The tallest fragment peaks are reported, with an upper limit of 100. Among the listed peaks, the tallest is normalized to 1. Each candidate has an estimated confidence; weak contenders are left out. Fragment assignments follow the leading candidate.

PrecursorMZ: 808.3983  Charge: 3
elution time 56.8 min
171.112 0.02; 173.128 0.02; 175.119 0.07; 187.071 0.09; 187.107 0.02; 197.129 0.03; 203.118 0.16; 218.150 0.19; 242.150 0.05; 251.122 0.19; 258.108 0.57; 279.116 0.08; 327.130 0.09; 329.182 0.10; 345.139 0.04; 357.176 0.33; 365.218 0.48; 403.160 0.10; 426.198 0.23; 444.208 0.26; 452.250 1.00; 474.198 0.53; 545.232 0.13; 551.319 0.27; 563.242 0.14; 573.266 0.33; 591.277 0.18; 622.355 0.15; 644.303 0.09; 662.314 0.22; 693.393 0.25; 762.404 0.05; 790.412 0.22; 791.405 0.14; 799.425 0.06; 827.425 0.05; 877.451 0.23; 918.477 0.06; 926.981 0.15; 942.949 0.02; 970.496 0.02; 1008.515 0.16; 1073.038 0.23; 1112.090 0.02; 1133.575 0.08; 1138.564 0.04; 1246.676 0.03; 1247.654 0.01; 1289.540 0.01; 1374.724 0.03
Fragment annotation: 175.119 = y(1), 251.122 = a(2), 279.116 = b(2), 329.182 = y(5)-NH3++, 762.404 = y(11)++, 877.451 = y(13)++, 918.477 = y(14)-NH3++, 926.981 = y(14)++, 1008.515 = y(15)++, 1073.038 = y(16)++, 1138.564 = y(17)++
ID: FMEYVTEQWELHRLEKER [very likely]
PTMs: none; Theoretical neutral mass: 2422.1740 Da; Matched intensity: 17%

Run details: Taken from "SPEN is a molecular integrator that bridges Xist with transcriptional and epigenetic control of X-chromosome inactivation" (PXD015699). Sample organism: Mus musculus. The sample: material: nuclear extract; extract: GFP-trap immunoprecipitate. The protease used was trypsin. Acquired on Q Exactive HF-X with HCD.